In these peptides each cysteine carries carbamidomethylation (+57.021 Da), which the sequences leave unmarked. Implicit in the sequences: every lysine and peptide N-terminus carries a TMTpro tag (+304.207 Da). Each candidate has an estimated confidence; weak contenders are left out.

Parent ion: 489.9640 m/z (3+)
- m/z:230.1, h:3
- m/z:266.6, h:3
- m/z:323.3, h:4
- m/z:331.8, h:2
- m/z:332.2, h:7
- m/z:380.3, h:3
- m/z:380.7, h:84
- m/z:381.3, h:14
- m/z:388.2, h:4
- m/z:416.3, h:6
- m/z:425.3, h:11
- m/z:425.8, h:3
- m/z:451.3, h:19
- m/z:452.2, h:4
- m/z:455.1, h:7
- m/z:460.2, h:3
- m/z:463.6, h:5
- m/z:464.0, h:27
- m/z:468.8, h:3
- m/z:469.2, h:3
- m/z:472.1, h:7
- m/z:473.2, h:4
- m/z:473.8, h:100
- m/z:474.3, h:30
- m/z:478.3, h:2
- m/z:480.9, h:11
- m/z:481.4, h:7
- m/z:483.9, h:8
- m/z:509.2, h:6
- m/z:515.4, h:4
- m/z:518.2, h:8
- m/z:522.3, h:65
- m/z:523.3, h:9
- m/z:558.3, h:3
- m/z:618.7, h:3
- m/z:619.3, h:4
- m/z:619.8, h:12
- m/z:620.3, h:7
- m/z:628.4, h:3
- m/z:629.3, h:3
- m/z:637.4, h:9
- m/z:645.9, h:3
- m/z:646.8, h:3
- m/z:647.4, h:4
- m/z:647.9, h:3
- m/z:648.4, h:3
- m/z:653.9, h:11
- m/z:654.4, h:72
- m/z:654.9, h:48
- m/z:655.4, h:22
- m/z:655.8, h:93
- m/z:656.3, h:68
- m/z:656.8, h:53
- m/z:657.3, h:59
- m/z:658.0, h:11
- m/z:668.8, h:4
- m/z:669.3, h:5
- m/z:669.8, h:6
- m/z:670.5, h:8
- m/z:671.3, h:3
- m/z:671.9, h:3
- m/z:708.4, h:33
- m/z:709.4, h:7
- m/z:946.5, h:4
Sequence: ARLDADAK
Match probability: 99%
Elemental formula: C51[13C]14H112N14[15N]4O19; Cleavages seen: 5 of 7; Protein: NADH-quinone oxidoreductase subunit E (KY5_4711, A0A291QDF1); Position in protein: 30-37; Organism: Streptomyces formicae; Residues the ladder does not order: A1-R2, L3-D4
Peak assignments:
- b(4)++, 380.7
- b(5)++, 416.3
- y(1), 451.3
- y(1) iso1, 452.2
- y(6)++, 468.8
- b(6)++, 473.8
- b(2)-NH3, 515.4
- y(2), 522.3
- y(2) iso1, 523.3
- b(3)-NH3, 628.4
- y(3), 637.4
- y(4), 708.4
- y(4) iso1, 709.4
- b(6), 946.5

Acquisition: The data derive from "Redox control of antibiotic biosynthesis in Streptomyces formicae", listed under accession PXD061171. This sample is of Streptomyces formicae origin. The sample: material: whole-cell biomass; medium: SFM agar; time: 5 days growth. Protein cleavage by trypsin. The instrument in this experiment was Orbitrap Eclipse; ions were fragmented by CID. Fragments were measured at unit resolution, so match them within 0.5 m/z.